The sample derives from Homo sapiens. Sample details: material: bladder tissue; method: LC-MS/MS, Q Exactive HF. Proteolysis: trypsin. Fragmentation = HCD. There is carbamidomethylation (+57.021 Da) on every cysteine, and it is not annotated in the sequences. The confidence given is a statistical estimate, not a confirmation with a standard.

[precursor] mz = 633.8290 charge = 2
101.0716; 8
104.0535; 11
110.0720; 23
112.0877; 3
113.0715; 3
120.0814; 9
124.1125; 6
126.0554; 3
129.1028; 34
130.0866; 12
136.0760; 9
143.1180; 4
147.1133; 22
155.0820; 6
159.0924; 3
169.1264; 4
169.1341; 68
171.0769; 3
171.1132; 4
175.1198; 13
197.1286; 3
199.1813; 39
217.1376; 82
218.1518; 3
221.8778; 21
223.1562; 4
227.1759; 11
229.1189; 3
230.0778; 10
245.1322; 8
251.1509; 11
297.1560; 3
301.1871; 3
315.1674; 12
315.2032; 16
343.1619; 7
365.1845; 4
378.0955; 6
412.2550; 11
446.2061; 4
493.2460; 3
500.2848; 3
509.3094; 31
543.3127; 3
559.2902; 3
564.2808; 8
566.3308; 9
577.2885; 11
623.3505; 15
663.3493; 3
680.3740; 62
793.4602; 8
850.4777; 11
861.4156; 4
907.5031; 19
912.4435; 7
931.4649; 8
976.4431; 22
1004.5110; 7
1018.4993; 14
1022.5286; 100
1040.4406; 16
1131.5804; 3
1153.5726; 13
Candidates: {"IMN[Deamidated]GGIGGGPPPAK": 0.99}
Mods: deamidation on N3 | Monoisotopic mass: 1265.6438 Da | Intensity explained: 58% | Organism: Homo sapiens
Interpreted peaks: 1022.5286: y12, 217.1376: a2, 680.3740: y8, 129.1028: y1-H2O, 509.3094: y5, 147.1133: y1, 907.5031: y11, 315.2032: y3, 623.3505: y7, 1153.5726: y13, 130.0866: y1-NH3, 104.0535: M immonium, 412.2550: y4, 850.4777: y10, 577.2885: y13²⁺, 230.0778: int(N[Deamidated]GG), 566.3308: y6, 245.1322: b2, 793.4602: y9, 343.1619: int(N[Deamidated]GGI), 155.0820: int(GP), 171.1132: int(GI), 143.1180: int(GI-CO), 663.3493: y8-NH3, 218.1518: y2